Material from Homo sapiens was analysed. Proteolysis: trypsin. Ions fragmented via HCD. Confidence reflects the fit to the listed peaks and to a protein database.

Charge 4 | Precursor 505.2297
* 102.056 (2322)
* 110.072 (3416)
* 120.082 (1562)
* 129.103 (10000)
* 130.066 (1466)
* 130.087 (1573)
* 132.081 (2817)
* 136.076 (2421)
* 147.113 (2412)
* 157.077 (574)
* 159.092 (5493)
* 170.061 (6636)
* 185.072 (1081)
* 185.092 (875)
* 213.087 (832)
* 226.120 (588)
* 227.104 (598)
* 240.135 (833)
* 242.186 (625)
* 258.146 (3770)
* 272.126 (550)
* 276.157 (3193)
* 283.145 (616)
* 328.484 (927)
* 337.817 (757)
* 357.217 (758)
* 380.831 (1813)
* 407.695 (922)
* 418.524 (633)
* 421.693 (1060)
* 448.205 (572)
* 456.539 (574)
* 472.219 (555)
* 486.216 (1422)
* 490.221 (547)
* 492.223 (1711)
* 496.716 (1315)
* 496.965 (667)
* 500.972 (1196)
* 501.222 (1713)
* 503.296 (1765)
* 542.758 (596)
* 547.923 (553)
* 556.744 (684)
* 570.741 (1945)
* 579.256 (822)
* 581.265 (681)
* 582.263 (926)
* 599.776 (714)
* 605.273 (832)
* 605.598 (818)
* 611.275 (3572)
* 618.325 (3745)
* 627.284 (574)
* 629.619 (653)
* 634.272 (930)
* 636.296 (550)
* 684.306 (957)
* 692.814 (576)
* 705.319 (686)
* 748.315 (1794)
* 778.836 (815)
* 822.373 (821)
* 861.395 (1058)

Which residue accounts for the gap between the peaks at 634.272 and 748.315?
A residue mass of 114.043, that of asparagine (N), matches the observed gap of 114.043.

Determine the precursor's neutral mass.
Computed: 2016.890 Da. Method: (m/z − 1.00728) × 4.

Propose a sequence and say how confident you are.
WSTRGSESHELNEGGDEK
Conf.: almost certain, 99%

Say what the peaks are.
147.113: y1, 276.157: y2, 448.205: y4, 634.272: y6, 748.315: y7, 861.395: y8, 822.373: y15²⁺, 582.263: y16³⁺, 611.275: y17³⁺, 579.256: b10²⁺, 692.814: b12²⁺, 129.103: y1-H2O, 130.087: y1-NH3, 258.146: y2-H2O, 130.066: y2-NH3²⁺, 570.741: b10-NH3²⁺, 627.284: b11-NH3²⁺, 684.306: b12-NH3²⁺, 500.972: precursor-NH3⁴⁺, 102.056: imm(E), 110.072: imm(H), 159.092: imm(W), 501.222: precursor-NH3⁴⁺ iso1

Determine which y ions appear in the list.
y1, y2, y4, y6, y7, y8, y15, y16 and y17.

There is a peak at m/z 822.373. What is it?
Ion: y15²⁺. m/z: 822.373. Corresponds to the last 15 residues (RGSESHELNEGGDEK), charge 2+.

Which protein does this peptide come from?
F-actin-uncapping protein LRRC16A (CARMIL1, Q5VZK9), residues 1042 to 1059.